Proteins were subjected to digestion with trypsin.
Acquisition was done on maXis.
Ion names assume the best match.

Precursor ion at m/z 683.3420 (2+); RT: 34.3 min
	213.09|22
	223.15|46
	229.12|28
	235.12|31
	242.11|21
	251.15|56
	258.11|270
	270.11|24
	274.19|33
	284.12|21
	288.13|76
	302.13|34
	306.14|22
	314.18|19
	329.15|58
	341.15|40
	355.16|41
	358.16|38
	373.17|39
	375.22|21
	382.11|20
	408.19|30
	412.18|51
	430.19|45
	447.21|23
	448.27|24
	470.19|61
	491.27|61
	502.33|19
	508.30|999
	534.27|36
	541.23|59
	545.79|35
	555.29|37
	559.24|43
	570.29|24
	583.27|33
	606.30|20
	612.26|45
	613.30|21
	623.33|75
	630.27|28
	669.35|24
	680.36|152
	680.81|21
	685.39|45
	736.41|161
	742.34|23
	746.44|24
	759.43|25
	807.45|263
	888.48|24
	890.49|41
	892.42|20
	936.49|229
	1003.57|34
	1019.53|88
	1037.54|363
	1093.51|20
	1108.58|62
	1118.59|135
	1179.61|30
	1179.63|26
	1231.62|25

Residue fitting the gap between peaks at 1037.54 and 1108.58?
Difference 71.04, in line with alanine (A) (residue mass 71.04).

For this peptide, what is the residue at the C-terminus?
Arginine (R).

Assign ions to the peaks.
y2 = 274.19 | y4 = 508.30 | y5 = 623.33 | y6 = 736.41 | y7 = 807.45 | y8 = 936.49 | y9 = 1037.54 | y10 = 1108.58 | y11 = 1179.61 | b3 = 258.11 | b4 = 329.15 | b5 = 430.19 | b6 = 559.24 | b7 = 630.27 | y4-NH3 = 491.27 | y5-NH3 = 606.30 | y9-H2O = 1019.53 | y10-H2O++ = 545.79 | b5-H2O = 412.18 | b6-H2O = 541.23 | b7-H2O = 612.26 | int. DP = 213.09 | int. PH = 235.12 | int. ATE-H2O = 284.12 | int. ATE = 302.13 | int. AATE = 373.17

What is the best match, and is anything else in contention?
DAAATEALDPHVR (99%)

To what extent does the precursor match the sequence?
theoretical_mz=683.3415; error=+0.7 ppm.

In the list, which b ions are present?
b3, b4, b5, b6 and b7.